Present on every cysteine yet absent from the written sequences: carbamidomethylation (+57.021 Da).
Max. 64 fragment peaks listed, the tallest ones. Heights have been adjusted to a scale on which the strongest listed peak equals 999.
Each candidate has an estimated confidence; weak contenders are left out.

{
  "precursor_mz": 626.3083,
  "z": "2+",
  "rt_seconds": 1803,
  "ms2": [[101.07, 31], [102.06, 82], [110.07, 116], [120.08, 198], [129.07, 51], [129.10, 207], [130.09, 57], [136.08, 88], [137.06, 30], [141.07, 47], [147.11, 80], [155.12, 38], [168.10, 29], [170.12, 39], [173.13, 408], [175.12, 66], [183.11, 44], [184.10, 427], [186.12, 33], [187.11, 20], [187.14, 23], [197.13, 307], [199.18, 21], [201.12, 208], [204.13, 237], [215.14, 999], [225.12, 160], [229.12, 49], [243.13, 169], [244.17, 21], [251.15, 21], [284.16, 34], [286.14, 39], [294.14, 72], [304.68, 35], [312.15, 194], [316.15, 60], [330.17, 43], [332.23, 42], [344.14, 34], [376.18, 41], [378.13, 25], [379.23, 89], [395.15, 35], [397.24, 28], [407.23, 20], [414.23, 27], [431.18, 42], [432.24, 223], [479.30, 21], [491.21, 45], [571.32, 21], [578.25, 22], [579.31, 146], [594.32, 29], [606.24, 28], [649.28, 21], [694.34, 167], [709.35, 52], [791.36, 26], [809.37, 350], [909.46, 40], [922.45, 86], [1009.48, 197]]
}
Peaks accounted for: 147.11 y1; 204.13 y2; 432.24 y3; 579.31 y4; 694.34 y5; 809.37 y6; 922.45 y7; 1009.48 y8; 243.13 b2; 330.17 b3; 129.10 y1-H2O; 130.09 y1-NH3; 186.12 y2-H2O; 187.11 y2-NH3; 414.23 y3-H2O; 791.36 y6-H2O; 225.12 b2-H2O; 312.15 b3-H2O; 102.06 a1; 215.14 a2; 173.13 int(LS-CO); 183.11 int(LS-H2O); 201.12 int(LS); 229.12 int(LD); 286.14 int(K[Succinyl]G); 316.15 int(SLD); 344.14 int(LDD); 376.18 int(FK[Succinyl]); 378.13 int(DDF); 431.18 int(SLDD); 491.21 int(DFK[Succinyl]); 606.24 int(DDFK[Succinyl]); 120.08 imm F
Proposed peptide: ELSLDDFK[Succinyl]GK, near certain
PTMs: succinylation on K8 | Elemental formula: C55H86N12O21 | Monoisotopic mass: 1250.6030 Da | Precursor error: -0.8 ppm | Matched intensity: 71% | Cleavages seen: 8 of 9

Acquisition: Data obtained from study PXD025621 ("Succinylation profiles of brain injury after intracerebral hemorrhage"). Species: Mus musculus. Experimental condition: strain: C57BL/6; material: brain tissue; treatment: sham (saline injection); time: 3 days after surgery; extract: succinyllysine-enriched peptides. Proteins were subjected to digestion with trypsin. Instrument and fragmentation method: Q Exactive HF, HCD.